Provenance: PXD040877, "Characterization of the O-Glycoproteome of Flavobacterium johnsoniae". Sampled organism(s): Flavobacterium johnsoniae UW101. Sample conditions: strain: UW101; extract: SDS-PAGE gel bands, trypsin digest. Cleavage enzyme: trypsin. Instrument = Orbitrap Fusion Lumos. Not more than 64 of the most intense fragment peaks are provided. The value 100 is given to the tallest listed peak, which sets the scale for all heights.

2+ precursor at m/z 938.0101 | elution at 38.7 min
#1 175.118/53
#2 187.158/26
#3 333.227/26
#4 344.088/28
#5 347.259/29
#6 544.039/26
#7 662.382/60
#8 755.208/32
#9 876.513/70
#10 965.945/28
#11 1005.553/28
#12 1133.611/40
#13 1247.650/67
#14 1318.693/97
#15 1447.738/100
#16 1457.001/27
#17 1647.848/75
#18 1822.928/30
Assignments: {"y(1)": 175.12, "y(6)": 662.38, "y(8)": 876.51, "y(9)": 1005.55, "y(10)": 1133.61, "y(11)": 1247.65, "y(12)": 1318.69, "y(13)": 1447.74, "y(15)": 1647.85}
Top hit: KVSIEANQETLSSILSR
Probability: 0.99
Close rivals: none found
Mods: none | Formula: C79H139N23O29 | Precursor mass error: -2.8 ppm | Share of listed intensity explained: 70% | Cleavages seen: 9 of 16 | Residues the ladder does not order: K1-V2, S3-I4, T10-L11, S12-S16